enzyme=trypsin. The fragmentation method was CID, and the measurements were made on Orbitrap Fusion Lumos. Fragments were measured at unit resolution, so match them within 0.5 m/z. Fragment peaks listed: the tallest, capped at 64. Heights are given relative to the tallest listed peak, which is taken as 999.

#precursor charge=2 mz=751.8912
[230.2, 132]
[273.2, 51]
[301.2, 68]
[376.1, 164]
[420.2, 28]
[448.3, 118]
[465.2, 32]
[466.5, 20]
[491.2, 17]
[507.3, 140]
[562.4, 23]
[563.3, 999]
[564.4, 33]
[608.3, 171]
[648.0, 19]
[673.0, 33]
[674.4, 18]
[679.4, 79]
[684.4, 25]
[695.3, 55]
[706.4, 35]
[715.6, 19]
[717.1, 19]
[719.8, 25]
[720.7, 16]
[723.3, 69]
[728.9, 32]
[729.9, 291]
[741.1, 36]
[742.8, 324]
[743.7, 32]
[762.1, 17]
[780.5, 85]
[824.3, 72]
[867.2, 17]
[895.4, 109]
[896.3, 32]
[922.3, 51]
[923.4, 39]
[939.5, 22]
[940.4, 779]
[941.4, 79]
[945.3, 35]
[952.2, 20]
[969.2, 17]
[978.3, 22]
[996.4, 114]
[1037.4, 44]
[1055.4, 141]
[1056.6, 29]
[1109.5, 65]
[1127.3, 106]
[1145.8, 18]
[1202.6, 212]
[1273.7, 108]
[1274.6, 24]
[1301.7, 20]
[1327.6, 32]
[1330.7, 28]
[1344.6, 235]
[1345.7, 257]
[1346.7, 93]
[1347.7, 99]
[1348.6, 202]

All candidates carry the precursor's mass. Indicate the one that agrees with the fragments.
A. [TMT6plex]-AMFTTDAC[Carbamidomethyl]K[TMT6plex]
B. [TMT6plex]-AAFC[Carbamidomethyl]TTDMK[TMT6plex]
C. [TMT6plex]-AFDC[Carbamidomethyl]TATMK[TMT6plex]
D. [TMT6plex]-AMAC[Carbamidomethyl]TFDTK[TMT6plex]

Result: C, [TMT6plex]-AFDC[Carbamidomethyl]TATMK[TMT6plex].

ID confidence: 0.99
Assigned peaks: y1 (376.1); y2 (507.3); y3 (608.3); y4 (679.4); y5 (780.5); y6 (940.4); y7 (1055.4); y8 (1202.6); b1 (301.2); b2 (448.3); b3 (563.3); b4 (723.3); b5 (824.3); b6 (895.4); b7 (996.4); b8 (1127.3); y6-H2O (922.3); y7-H2O (1037.4); b7-H2O (978.3); b8-H2O (1109.5); a1 (273.2); a2 (420.2); a4 (695.3); parent-H2O(2+) (742.8); b3 iso1 (564.4); b6 iso1 (896.3); y6 iso1 (941.4); y7 iso1 (1056.6)